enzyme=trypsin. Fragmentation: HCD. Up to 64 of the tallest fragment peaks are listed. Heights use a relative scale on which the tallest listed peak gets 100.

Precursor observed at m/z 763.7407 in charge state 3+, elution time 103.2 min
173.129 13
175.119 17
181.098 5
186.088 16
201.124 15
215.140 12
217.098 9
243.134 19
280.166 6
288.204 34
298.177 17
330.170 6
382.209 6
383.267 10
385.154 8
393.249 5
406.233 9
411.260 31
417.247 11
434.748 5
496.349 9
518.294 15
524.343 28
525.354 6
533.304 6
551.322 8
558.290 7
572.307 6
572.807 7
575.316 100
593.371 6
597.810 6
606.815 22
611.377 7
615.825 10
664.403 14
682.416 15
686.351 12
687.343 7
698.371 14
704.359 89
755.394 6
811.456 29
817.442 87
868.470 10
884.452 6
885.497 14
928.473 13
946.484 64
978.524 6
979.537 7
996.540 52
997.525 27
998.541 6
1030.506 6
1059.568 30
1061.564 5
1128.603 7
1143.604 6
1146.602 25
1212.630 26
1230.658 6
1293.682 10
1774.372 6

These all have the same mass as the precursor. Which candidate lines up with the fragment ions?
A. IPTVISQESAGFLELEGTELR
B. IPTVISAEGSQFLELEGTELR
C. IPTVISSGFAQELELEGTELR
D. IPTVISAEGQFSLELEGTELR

Result: D, IPTVISAEGQFSLELEGTELR.

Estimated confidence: 0.98
Fragment ions:
175.119: y1
288.204: y2
417.247: y3
518.294: y4
575.316: y5
704.359: y6
817.442: y7
946.484: y8
1059.568: y9
1146.602: y10
1293.682: y11
411.260: b4
524.343: b5
611.377: b6
682.416: b7
811.456: b8
868.470: b9
996.540: b10
1143.604: b11
558.290: y5-NH3
686.351: y6-H2O
928.473: y8-H2O
393.249: b4-H2O
593.371: b6-H2O
664.403: b7-H2O
978.524: b10-H2O
1212.630: b12-H2O
383.267: a4
496.349: a5
173.129: internal TV-CO
186.088: internal GQ
201.124: internal TV
215.140: internal LE-CO
243.134: internal LE
280.166: internal PTV-H2O
298.177: internal PTV